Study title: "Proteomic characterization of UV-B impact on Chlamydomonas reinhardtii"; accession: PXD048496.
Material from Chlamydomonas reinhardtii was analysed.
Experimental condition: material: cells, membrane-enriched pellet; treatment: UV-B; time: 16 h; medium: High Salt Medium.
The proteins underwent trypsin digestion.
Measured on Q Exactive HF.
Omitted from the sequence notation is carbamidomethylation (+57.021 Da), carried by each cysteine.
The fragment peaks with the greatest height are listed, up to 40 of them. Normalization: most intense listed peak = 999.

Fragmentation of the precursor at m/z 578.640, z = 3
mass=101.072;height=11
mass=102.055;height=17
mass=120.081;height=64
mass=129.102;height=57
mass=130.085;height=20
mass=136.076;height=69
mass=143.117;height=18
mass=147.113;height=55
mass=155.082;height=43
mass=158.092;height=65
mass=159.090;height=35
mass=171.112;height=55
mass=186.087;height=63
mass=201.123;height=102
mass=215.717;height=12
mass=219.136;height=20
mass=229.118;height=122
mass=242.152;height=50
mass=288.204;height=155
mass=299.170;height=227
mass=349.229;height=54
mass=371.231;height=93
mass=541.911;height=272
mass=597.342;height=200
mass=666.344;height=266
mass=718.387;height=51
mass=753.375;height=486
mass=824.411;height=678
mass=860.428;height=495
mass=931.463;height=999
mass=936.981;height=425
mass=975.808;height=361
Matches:
* NAIINAAELASYDQIK - fairly high, 90%
Elemental formula: C76H124N20O26 | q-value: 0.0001 | Organism: Chlamydomonas reinhardtii | Observed mass: 1732.898 Da | Stretches of unproven order: N1-A2, I4-L9, Y12-I15
Peak assignments:
immonium Q	101.07
immonium E	102.06
y1-H2O	129.10
y1-NH3	130.09
immonium Y	136.08
y1	147.11
a2	158.09
b2	186.09
b3	299.17
y3-NH3	371.23
y5	666.34
y6	753.38
y7	824.41